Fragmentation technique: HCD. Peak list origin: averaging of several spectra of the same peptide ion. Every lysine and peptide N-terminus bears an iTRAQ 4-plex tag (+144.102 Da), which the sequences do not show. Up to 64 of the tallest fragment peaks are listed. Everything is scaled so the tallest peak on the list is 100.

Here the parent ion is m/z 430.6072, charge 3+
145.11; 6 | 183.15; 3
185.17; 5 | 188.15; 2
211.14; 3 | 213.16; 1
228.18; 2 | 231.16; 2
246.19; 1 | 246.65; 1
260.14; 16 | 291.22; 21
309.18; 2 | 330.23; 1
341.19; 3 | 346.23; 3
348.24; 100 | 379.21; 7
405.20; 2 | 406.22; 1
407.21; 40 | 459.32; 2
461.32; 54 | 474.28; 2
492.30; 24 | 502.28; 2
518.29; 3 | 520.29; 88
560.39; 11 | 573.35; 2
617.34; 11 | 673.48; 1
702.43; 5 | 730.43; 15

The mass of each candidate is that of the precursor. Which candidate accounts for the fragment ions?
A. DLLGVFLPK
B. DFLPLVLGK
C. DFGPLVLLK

(B)
Matched fragment ions of the b and y series: 3 for A, 11 for B and 3 for C.

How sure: 99%
Assigned peaks: 145.11 -> intact tag, 183.15 -> internal LP-CO, 185.17 -> internal LV-CO, 211.14 -> internal LP, 213.16 -> internal LV, 231.16 -> y3++, 260.14 -> b1, 291.22 -> y1, 330.23 -> y2-H2O, 348.24 -> y2, 379.21 -> a2, 407.21 -> b2, 461.32 -> y3, 492.30 -> a3, 502.28 -> b3-H2O, 520.29 -> b3, 560.39 -> y4, 617.34 -> b4, 673.48 -> y5, 702.43 -> a5, 730.43 -> b5